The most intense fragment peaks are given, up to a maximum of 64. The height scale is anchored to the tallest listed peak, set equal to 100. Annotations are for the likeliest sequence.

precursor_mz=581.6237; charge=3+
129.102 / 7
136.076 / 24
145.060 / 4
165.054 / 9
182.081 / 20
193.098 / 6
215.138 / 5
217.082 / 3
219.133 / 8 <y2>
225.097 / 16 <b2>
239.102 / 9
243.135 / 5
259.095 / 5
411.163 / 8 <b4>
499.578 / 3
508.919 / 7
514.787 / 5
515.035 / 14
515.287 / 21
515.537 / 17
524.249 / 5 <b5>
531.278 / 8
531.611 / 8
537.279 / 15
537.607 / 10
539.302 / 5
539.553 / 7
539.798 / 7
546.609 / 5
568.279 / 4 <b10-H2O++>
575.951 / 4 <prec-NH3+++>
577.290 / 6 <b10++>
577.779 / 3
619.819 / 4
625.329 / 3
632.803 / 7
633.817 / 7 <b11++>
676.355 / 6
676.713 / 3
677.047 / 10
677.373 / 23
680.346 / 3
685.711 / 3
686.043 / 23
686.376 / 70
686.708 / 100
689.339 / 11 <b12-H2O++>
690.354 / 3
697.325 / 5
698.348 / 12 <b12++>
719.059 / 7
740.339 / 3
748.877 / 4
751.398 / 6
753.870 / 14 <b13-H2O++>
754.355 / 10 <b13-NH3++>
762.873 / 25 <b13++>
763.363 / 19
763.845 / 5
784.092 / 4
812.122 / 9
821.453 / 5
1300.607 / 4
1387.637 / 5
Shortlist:
* HSGEISERKEIEELS, probability 99%
Modifications: none; Molecular formula: C72H119N21O29; Precursor mass error: +0.6 ppm; Matched intensity: 18%; Backbone bonds with an ion: 7 of 14; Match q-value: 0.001; Neutral mass: 1741.849 Da

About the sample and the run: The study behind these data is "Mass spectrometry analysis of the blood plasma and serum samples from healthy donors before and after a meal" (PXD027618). The biological material was derived from Homo sapiens. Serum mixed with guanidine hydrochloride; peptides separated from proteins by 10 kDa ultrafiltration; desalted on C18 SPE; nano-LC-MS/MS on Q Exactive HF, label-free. Experimental condition: material: blood serum; clinical group: healthy; extract: endogenous peptides (below 10 kDa ultrafiltrate, C18 desalted). Was there a digestion step? No, the peptides were measured without protease treatment. Instrument: Q Exactive HF.